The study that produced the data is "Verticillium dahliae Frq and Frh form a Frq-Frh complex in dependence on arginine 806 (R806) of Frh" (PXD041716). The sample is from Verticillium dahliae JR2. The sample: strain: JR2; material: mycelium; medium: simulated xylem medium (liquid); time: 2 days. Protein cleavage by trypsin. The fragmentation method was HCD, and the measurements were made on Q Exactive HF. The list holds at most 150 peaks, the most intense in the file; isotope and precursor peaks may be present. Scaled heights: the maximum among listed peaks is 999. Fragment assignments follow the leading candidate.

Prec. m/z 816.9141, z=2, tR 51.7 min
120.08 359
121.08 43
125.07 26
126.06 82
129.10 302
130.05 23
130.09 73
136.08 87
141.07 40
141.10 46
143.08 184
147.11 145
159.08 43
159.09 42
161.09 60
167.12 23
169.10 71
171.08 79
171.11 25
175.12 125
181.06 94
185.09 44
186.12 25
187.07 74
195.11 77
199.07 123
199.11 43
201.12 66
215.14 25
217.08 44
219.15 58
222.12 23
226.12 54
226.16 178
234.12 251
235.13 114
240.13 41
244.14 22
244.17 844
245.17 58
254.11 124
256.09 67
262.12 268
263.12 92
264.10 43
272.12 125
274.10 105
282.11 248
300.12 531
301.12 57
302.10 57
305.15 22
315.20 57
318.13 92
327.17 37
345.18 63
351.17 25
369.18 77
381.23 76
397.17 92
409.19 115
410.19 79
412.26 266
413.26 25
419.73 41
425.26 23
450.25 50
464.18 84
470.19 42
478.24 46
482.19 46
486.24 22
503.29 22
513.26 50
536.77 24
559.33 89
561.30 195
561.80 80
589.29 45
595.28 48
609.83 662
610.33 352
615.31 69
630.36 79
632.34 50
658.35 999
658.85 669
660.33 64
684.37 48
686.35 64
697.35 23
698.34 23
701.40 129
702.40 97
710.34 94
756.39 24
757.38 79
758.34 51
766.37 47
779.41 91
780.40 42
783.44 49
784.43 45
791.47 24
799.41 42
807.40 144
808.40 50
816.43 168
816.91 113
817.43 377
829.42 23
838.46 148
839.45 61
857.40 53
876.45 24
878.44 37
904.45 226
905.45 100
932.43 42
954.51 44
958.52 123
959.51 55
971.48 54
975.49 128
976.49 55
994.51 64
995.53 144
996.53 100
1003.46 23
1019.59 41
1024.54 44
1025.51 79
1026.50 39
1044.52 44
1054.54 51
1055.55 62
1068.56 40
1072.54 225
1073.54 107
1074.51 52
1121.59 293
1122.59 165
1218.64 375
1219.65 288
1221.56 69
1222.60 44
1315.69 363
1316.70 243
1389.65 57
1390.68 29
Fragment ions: immonium F (120.08), immonium F isotope (121.08), y1-H2O (129.10), b1 (130.05), y1-NH3 (130.09), internal PA-CO (141.10), internal AA (143.08), y1 (147.11), immonium W (159.09), internal PP-CO (167.12), internal PA (169.10), internal TP-CO (171.11), internal PP (195.11), b2-H2O (199.07), internal TP (199.11), b2 (217.08), y2-H2O (226.16), y2 (244.17), y2 isotope (245.17), b3-H2O (300.12), b3-H2O isotope (301.12), y3 (315.20), b3 (318.13), b4-H2O (397.17), y4 (412.26), y4 isotope (413.26), y8++ (419.73), internal PPPW (478.24), y5 (559.33), y10++ (561.30), y10++ isotope (561.80), internal PPWHA (589.29), y11++ (609.83), y11++ isotope (610.33), y6 (630.36), y12++ (658.35), y12++ isotope (658.85), internal PPWHAA (660.33), y7-NH3 (684.37), internal PPPWHA (686.35), y7 (701.40), y7 isotope (702.40), internal PWHAAF (710.34), precursor++ (816.91), y8 (838.46), b8 (932.43), b9 (1003.46), y9 (1024.54), b10 (1074.51), y10 (1121.59), y10 isotope (1122.59), y11 (1218.64), y11 isotope (1219.65), b11 (1221.56), y12 (1315.69), y12 isotope (1316.70), b13 (1389.65)
Proposed sequence: [Acetyl]-SSTPPPWHAAFPAPK, probability 99%
Molecular formula: C78H109N19O20
Calculated monoisotopic mass: 1631.8096 Da
Intensity explained: 59%
Cleavages seen: 14 of 14
Source protein: Rhodanese domain-containing protein (BJF96_g10477, A0A2J8EM72)
Residues: 2-16
Protein's organism: Verticillium dahliae
Precursor neutral mass: 1631.814 Da
Residues whose order the peaks leave open: none